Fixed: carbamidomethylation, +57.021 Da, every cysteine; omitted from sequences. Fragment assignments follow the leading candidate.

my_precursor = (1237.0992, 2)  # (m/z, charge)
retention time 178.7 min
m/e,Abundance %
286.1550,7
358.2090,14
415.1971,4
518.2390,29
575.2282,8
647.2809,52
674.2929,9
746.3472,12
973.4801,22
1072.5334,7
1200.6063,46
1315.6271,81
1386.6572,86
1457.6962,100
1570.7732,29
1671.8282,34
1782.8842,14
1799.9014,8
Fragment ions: 358.2090 = y4 | 518.2390 = y5 +C | 647.2809 = y6 +E | 746.3472 = y7 +V | 973.4801 = y9 +NL | 1072.5334 = y10 +V | 1200.6063 = y12 +GA | 1315.6271 = y13 +N(+0.98) | 1386.6572 = y14 +A | 1457.6962 = y15 +A | 1570.7732 = y16 +L | 1671.8282 = y17 +T | 1799.9014 = y18 +Q | 286.1550 = b2 +WV | 415.1971 = b3 +E | 575.2282 = b4 +C | 674.2929 = b5 +V | 1782.8842 = y18-NH3
Peptide: WVECVQTLAAN(+0.98)GAVNLVECGPGK
Confidence in the match: very high, 99%
Mods: deamidation on N11; Formula: C106H169N29O35S2; Bond coverage: 16 of 22; Protein match: Malonyl CoA-acyl carrier protein transacylase (fabD, Q88LL7); Protein positions: 258-280; Protein's organism: Pseudomonas putida

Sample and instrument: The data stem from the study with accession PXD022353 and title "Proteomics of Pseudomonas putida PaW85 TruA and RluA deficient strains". Sampled organism(s): Pseudomonas putida KT2440. Sample conditions: strain: PaW85 (KT2440 isogenic); material: whole cells; genotype: wild type; medium: M9 glucose + casamino acids; time: mid-log phase. Digestion: trypsin. What were the spectra measured on? LTQ Orbitrap XL.